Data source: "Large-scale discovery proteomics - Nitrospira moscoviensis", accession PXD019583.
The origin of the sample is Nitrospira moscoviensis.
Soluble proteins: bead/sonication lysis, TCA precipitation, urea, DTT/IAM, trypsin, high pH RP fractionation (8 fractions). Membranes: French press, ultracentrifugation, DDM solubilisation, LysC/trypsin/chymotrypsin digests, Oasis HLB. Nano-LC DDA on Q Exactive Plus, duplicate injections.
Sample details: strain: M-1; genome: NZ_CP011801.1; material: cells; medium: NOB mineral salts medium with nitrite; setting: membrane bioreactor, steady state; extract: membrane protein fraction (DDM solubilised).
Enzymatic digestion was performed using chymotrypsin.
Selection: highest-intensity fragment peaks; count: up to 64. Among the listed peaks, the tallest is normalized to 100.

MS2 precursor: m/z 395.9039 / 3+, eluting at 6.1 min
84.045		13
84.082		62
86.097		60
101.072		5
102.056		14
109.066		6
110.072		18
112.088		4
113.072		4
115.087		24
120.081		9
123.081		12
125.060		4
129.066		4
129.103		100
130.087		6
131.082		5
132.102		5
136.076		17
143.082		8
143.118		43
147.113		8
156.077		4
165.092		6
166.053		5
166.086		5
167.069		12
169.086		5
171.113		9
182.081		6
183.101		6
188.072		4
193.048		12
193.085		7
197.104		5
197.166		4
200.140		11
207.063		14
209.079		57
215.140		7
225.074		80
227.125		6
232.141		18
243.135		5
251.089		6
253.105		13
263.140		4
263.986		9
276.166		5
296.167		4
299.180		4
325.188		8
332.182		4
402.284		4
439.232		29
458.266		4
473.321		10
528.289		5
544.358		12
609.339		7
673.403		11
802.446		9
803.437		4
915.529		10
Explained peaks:
y1 +K: 147.113
y3 +RV: 402.284
y4 +A: 473.321
y5 +A: 544.358
y6 +E: 673.403
y7 +E: 802.446
y8 +L: 915.529
y8++: 458.266
b2 +AA: 143.082
y1-H2O: 129.103
y1-NH3: 130.087
a2: 115.087
imm(E-H2O): 84.045
imm(K-NH3): 84.082
imm(L/I): 86.097
imm(E): 102.056
imm(R-NH3): 112.088
Top hit: AAKLEEAARVK
Probability: 99%
Runners-up: none close
Mods: none | Mass error: +1.8 ppm | Matched intensity: 41% | Bond coverage: 8 of 10 | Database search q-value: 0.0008 | Source protein: OmpA-like domain-containing protein (NITMOv2_2507, A0A0K2GD97) | Residues: 302-312 | Organism: Nitrospira moscoviensis | Order not shown by the fragments: R9-V10